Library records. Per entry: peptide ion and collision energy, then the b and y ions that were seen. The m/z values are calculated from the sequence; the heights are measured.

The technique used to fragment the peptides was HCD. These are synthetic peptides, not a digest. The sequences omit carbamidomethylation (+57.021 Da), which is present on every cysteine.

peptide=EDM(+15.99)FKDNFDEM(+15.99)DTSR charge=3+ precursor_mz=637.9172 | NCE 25
478.226 | 100 <y4>
625.261 | 90 <y5>
869.331 | 86 <y7>
754.304 | 85 <y6>
760.820 | 48 <y12^2>
363.199 | 40 <y3>
834.337 | 31 <y13^2>
245.077 | 27 <b2>
377.655 | 24 <y6^2>
687.286 | 21 <y11^2>
262.151 | 20 <y2>
508.703 | 18 <y8^2>
896.345 | 18 <b7>
175.119 | 17 <y1>
435.169 | 17 <y7^2>
392.112 | 13 <b3>
313.134 | 12 <y5^2>
891.851 | 9 <y14^2>
1158.441 | 9 <b9>

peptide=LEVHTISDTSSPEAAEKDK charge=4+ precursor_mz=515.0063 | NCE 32
444.227 | 100 <y8^2>
887.447 | 49 <y8>
661.352 | 42 <y6>
590.314 | 23 <y5>
790.394 | 23 <y7>
487.743 | 21 <y9^2>
243.134 | 20 <b2>
580.309 | 18 <b5>
682.812 | 16 <y13^2>
531.259 | 13 <y10^2>
519.277 | 12 <y4>
581.783 | 12 <y11^2>
390.235 | 11 <y3>
895.452 | 10 <b8>
479.261 | 9 <b4>
974.479 | 9 <y9>
262.140 | 8 <y2>
498.753 | 8 <b9^2>
331.179 | 7 <y6^2>
639.296 | 7 <y12^2>
147.113 | 6 <y1>
448.230 | 6 <b8^2>
693.393 | 6 <b6>
1061.511 | 6 <y10>
290.658 | 5 <b5^2>
789.878 | 5 <y15^2>
240.134 | 4 <b4^2>
572.608 | 4 <y16^3>
780.425 | 4 <b7>
295.661 | 3 <y5^2>
605.630 | 3 <y17^3>
648.645 | 3 <y18^3>
296.487 | 2 <y8^3>
390.716 | 2 <b7^2>
395.701 | 2 <y7^2>
739.354 | 2 <y14^2>
996.500 | 2 <b9>
1162.559 | 2 <y11>
542.269 | 1 <b10^2>
585.786 | 1 <b11^2>
858.408 | 1 <y16^2>
1083.532 | 1 <b10>
1170.564 | 1 <b11>

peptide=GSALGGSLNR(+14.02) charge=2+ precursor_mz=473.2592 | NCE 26
617.337 | 100 <y6>
560.315 | 22 <y5>
216.098 | 16 <b3>
730.421 | 16 <y7>
365.714 | 7 <y7^2>
329.182 | 6 <b4>
503.294 | 4 <y4>
416.262 | 3 <y3>
145.061 | 2 <b2>
303.178 | 2 <y2>
386.203 | 2 <b5>
401.233 | 2 <y8^2>
801.458 | 2 <y8>
189.135 | 1 <y1>

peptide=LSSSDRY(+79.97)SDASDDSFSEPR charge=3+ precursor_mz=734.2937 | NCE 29
1000.879 | 100 <y17^2>
488.246 | 99 <y4>
722.347 | 91 <y6>
635.315 | 85 <y5>
272.172 | 84 <y2>
1044.395 | 78 <y18^2>
837.374 | 76 <y7>
952.401 | 75 <y8>
1039.433 | 69 <y9>
546.206 | 46 <b9^2>
201.123 | 40 <b2>
1091.404 | 30 <b9>
957.363 | 27 <y16^2>
1162.441 | 27 <b10>
682.754 | 21 <b12^2>
401.214 | 19 <y3>
1110.470 | 12 <y10>
581.724 | 10 <b10^2>
740.267 | 9 <b13^2>
976.377 | 7 <b8>
175.119 | 5 <y1>
318.161 | 5 <y5^2>

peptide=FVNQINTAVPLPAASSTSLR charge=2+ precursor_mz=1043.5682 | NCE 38
1099.611 | 100 <y11>
889.474 | 20 <y9>
1198.679 | 18 <y12>
1484.807 | 14 <y15>
247.144 | 13 <b2>
1269.716 | 12 <y13>
361.187 | 11 <b3>
489.246 | 11 <b4>
175.119 | 9 <y1>
1370.764 | 8 <y14>
650.347 | 4 <y6>
602.330 | 3 <b5>
721.384 | 3 <y7>
1597.891 | 3 <y16>
288.203 | 2 <y2>
375.235 | 2 <y3>
476.283 | 2 <y4>
563.315 | 2 <y5>
792.421 | 2 <y8>
1002.558 | 2 <y10>

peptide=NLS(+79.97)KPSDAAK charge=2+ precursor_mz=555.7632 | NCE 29
588.299 | 100 <y6>
147.113 | 28 <y1>
289.187 | 27 <y3>
716.394 | 27 <y7>
883.392 | 17 <y8>
442.200 | 13 <y8^2>
228.134 | 12 <b2>
218.150 | 10 <y2>
395.133 | 6 <b3>
491.246 | 5 <y5>
822.339 | 4 <b7>
358.701 | 3 <y7^2>
404.214 | 2 <y4>

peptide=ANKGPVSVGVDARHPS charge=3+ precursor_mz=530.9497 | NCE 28
639.333 | 100 <y13^2>
203.103 | 56 <y2>
694.873 | 36 <b14^2>
610.823 | 35 <y12^2>
703.381 | 29 <y14^2>
838.417 | 24 <y8>
284.154 | 22 <y5^2>
682.327 | 22 <y6>
419.712 | 16 <y8^2>
567.300 | 14 <y5>
512.762 | 13 <y10^2>
371.204 | 11 <b4>
186.087 | 10 <b2>
314.182 | 8 <b3>
654.357 | 8 <b7>
496.263 | 7 <y4>
1024.517 | 7 <y10>
391.201 | 6 <y7^2>
810.447 | 6 <b9>
781.395 | 5 <y7>
341.667 | 4 <y6^2>
340.162 | 3 <y3>
377.216 | 3 <b8^2>
405.727 | 3 <b9^2>
626.344 | 3 <b13^2>
937.485 | 3 <y9>
327.682 | 2 <b7^2>
562.296 | 2 <y11^2>
753.425 | 2 <b8>
106.050 | 1 <y1>
760.402 | 1 <y15^2>

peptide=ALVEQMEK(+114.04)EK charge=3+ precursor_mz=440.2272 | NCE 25
567.777 | 100 <y8^2>
185.128 | 84 <b2>
647.336 | 72 <y4>
778.376 | 72 <y5>
906.435 | 62 <y6>
518.293 | 59 <y3>
453.721 | 26 <y6^2>
1035.478 | 26 <y7>
147.113 | 22 <y1>
276.155 | 20 <y2>
541.298 | 19 <b5>
284.197 | 18 <b3>
624.319 | 13 <y9^2>
413.239 | 9 <b4>
389.692 | 6 <y5^2>
672.339 | 6 <b6>

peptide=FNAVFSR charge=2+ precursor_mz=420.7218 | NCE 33
579.325 | 100 <y5>
409.219 | 84 <y3>
175.119 | 66 <y1>
693.368 | 56 <y6>
262.119 | 47 <b2>
508.288 | 46 <y4>
262.151 | 37 <y2>
333.156 | 13 <b3>

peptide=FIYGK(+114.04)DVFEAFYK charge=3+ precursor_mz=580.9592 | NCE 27
740.859 | 100 <y11^2>
804.393 | 32 <y6>
261.160 | 27 <b2>
657.324 | 22 <y5>
659.327 | 20 <y10^2>
1018.488 | 18 <y8>
147.113 | 16 <y1>
528.282 | 15 <y4>
310.176 | 13 <y2>
630.817 | 11 <y9^2>
457.245 | 10 <y3>
424.223 | 9 <b3>
797.401 | 6 <y12^2>
903.461 | 6 <y7>
402.700 | 4 <y6^2>
838.409 | 4 <b6>
937.478 | 4 <b7>
1260.626 | 2 <y9>
1317.647 | 2 <y10>
419.708 | 1 <b6^2>